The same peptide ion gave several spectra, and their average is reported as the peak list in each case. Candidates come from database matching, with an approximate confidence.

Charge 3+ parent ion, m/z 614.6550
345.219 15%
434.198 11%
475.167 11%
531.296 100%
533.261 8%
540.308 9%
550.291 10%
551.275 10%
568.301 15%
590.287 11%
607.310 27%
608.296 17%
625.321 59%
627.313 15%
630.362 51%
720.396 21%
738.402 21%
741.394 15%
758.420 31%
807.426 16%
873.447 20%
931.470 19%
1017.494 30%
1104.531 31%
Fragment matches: 345.219 -> y3 | 531.296 -> y4 | 540.308 -> a6 | 550.291 -> b6-H2O | 551.275 -> b6-NH3 | 568.301 -> b6 | 607.310 -> b7-H2O | 608.296 -> b7-NH3 | 625.321 -> b7 | 630.362 -> y5 | 720.396 -> b8-H2O | 738.402 -> b8 | 741.394 -> y6-NH3 | 758.420 -> y6 | 807.426 -> b9-H2O | 873.447 -> y7 | 1017.494 -> y9 | 1104.531 -> y10
Top candidate: QVGPSVGISSGDQVWVAR, probability 99%
Mods: none; Calculated monoisotopic mass: 1840.9432 Da; Explained intensity: 87%; Cleavages seen: 9 of 17

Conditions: Source species: Zea mays. Peptides were fragmented with CID.